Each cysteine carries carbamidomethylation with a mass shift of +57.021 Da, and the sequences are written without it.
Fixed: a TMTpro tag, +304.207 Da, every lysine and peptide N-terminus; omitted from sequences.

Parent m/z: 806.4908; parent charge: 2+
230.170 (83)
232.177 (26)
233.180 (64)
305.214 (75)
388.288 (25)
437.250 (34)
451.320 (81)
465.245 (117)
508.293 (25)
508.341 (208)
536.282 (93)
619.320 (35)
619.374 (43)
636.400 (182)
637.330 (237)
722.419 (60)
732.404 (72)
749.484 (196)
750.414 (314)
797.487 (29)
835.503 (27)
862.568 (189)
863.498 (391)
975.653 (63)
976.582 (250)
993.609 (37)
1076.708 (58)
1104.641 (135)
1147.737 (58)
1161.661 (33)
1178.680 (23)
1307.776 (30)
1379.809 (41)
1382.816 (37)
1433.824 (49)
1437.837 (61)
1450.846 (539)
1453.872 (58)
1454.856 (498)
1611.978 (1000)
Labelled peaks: 451.320: y(1)+, 508.341: y(2)+, 636.400: y(3)+, 749.484: y(4)+, 862.568: y(5)+, 975.653: y(6)+, 1076.708: y(7)+, 1147.737: y(8)+, 465.245: b(1)+, 536.282: b(2)+, 637.330: b(3)+, 750.414: b(4)+, 863.498: b(5)+, 976.582: b(6)+, 1104.641: b(7)+, 1161.661: b(8)+, 619.374: y(3)-NH3+, 619.320: b(3)-H2O+, 732.404: b(4)-H2O+, 437.250: a(1)+, 508.293: a(2)+, 722.419: a(4)+, 835.503: a(5)+, 797.487: p-H2O++, 1611.978: p+, 305.214: intact tag
Best candidate: CATILLQGK (confidence 0.99)
Mods: only the fixed ones
Matched intensity: 72%
Backbone bonds with an ion: 8 of 8
Protein: Sodium/potassium-transporting ATPase subunit alpha-3 (Atp1a3, P06687)
Location: 508-516
Measured neutral mass: 1610.967 Da
Residues whose order the peaks leave open: none

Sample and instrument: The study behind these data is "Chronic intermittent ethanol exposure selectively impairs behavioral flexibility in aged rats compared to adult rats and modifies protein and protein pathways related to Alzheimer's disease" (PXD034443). Sample species: Rattus norvegicus. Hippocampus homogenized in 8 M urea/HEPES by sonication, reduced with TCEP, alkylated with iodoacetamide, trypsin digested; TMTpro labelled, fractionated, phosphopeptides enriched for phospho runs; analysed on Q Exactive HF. For digestion, trypsin was used. Measurements were performed with Q Exactive HF as the instrument.